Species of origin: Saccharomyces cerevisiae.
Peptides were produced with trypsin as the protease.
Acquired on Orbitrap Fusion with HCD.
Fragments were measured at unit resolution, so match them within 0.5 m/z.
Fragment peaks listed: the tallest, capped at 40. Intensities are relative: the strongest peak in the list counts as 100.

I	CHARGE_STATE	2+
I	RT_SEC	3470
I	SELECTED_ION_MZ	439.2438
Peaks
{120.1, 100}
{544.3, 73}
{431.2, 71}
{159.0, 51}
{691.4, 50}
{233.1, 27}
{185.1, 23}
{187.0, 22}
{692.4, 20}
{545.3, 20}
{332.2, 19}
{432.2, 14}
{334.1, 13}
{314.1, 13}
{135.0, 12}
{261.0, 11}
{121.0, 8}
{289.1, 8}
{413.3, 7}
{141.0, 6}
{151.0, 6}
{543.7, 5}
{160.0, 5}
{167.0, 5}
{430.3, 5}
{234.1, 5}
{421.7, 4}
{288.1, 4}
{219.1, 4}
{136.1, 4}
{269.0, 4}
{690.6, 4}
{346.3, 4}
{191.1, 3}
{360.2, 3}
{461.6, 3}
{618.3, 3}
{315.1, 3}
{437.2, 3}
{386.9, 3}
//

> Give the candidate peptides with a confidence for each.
{"DAFLVFR[Label:13C(6)15N(4)]": 0.99}

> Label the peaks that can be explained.
120.1 (imm(F)), 159.0 (a2), 167.0 (y1-H2O), 185.1 (y1), 187.0 (b2), 314.1 (y2-H2O), 332.2 (y2), 334.1 (b3), 346.3 (y5 2+), 413.3 (y3-H2O), 431.2 (y3), 432.2 (y3 isotope), 544.3 (y4), 545.3 (y4 isotope), 691.4 (y5), 692.4 (y5 isotope)

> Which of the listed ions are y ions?
y1, y2, y3, y4 and y5.

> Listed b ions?
b2 and b3.

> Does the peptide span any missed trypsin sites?
None present.